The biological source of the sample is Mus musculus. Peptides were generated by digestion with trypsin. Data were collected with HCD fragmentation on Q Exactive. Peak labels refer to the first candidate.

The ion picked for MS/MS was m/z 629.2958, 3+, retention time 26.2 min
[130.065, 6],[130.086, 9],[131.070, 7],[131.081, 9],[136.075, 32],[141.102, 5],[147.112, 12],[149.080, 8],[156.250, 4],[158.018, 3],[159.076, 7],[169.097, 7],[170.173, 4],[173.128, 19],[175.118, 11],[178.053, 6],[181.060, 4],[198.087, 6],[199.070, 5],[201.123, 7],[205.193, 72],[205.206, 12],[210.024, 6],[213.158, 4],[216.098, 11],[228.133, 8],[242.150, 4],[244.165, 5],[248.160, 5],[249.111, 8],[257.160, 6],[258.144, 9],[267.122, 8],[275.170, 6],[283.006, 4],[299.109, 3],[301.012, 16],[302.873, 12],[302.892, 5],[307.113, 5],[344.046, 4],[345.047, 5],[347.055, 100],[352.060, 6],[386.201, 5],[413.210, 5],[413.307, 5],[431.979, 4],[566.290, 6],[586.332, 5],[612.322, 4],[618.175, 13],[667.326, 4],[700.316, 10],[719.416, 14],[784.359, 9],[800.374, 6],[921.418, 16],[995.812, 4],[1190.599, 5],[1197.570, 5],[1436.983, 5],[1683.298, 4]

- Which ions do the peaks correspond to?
  147.112: y1
275.170: y2
566.290: y4
784.359: y5
921.418: y6
1197.570: y8
700.316: y10^2+
800.374: y12^2+
159.076: b2
130.086: y1-NH3
257.160: y2-H2O
258.144: y2-NH3
386.201: y3-NH3
131.081: a2
136.075: imm Y

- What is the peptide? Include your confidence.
  ASQSISDYLHW[Dioxidation]YQQK (fairly high, 90%)

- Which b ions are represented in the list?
  b2.

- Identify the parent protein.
  B2 12-1 anti-human butyrylcholinesterase (BChE) light chain variable region (A0A0M4KPD8), residues 25 to 39 (other genes whose proteins hold it: 1).

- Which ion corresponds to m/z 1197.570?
  At m/z 1197.570 the ion is y8, which denotes the last 8 residues (YLHWYQQK), charge 1+.

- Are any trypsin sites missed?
  None.